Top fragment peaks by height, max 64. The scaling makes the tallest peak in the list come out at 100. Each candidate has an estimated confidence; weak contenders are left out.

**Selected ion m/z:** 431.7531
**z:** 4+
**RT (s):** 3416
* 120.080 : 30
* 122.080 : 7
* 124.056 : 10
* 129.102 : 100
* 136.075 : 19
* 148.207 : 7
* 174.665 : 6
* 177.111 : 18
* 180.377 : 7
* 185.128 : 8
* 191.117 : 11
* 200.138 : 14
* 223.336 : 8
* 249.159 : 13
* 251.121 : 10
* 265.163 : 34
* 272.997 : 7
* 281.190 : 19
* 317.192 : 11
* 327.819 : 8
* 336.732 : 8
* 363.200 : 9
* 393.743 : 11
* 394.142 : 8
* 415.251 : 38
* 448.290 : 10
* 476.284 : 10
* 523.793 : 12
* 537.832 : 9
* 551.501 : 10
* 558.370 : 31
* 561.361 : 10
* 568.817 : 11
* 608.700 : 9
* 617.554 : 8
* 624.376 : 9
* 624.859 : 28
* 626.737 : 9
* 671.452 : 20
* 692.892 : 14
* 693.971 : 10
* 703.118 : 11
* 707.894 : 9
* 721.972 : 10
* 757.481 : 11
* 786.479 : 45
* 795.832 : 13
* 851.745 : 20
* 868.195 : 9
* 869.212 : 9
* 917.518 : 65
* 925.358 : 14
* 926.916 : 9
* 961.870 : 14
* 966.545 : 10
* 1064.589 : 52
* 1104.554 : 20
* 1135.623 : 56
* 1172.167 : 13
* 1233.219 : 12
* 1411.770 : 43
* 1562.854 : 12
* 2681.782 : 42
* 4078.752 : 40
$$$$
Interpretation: LAKYLAFMDLKLRAA (99%)
Modified residues: none
Matched intensity: 40%
Bond coverage: 10 of 14
Species: Bos taurus
Neutral mass: 1722.983 Da
What each peak is: 317.192 y3, 558.370 y5, 671.452 y6, 786.479 y7, 393.743 y7²⁺, 917.518 y8, 1064.589 y9, 1135.623 y10, 624.859 y11²⁺, 1411.770 y12, 185.128 b2, 476.284 b4, 523.793 y9-H2O²⁺, 448.290 a4, 363.200 AKY internal, 394.142 FMD internal, 120.080 imm. F, 136.075 imm. Y

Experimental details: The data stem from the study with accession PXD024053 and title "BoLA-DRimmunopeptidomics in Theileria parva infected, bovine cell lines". The sample originates from Bos taurus. A protease was not used on the sample before the peptides were measured.